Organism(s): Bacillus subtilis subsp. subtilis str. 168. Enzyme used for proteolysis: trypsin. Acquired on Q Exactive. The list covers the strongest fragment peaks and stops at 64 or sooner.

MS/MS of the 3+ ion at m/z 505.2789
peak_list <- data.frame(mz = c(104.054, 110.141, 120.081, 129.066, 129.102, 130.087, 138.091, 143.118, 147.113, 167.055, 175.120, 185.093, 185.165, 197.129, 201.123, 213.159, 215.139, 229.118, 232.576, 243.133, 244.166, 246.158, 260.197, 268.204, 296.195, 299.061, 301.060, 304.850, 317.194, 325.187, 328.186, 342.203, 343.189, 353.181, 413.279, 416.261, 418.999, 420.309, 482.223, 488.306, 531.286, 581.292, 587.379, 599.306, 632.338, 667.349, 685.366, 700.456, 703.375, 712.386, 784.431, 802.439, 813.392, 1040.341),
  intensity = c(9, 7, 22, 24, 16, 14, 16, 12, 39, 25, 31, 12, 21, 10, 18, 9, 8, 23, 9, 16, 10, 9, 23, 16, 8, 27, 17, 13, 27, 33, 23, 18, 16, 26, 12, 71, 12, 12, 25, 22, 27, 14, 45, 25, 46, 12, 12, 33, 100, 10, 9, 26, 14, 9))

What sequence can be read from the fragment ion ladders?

The 3+ precursor ion, m/z 505.2789, has neutral mass 1512.815 Da.

y series, read from the C-terminus, beginning at water plus a proton (19.018):
y1 175.120: +156.102 = R
y2 246.158: +71.038 = A
y3 317.194: +71.036 = A
y4 416.261: +99.067 = V
y5 531.286: +115.025 = D
y6 632.338: +101.052 = T
y7 703.375: +71.037 = A
y8 802.439: +99.064 = V
Remaining mass between the last y ion and MH+: 711.38 = residues left unassigned

b series (read from the N-terminus; start 1.007, a proton):
b? 599.306: +598.299 = residues left unassigned
b? 712.386: +113.080 = L/I

Reading, N- to C-terminus: [598.299 Da]LVATDVAAR (unresolved stretches are given as masses). Read L as L or I.

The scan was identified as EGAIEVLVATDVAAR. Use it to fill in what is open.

EGAIEV weighs 598.296, for the gap of 598.299.
The whole peptide comes to 1512.815 Da, against 1512.815 measured.

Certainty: 99%
Ion assignments: y_1 +R (175.120), y_2 +A (246.158), y_3 +A (317.194), y_4 +V (416.261), y_5 +D (531.286), y_6 +T (632.338), y_7 +A (703.375), y_8 +V (802.439), b_6 (599.306), b_7 +L (712.386), y_7-H2O (685.366), y_7-H2O++ (343.189), y_8-H2O (784.431), b_4-H2O (353.181), b_5-H2O (482.223), b_6-H2O (581.292), int(GA) (129.066), int(VL-CO) (185.165), int(EV-CO) (201.123), int(VL) (213.159), int(IE-CO) (215.139), int(EV) (229.118), int(IE) (243.133), int(IEV) (342.203)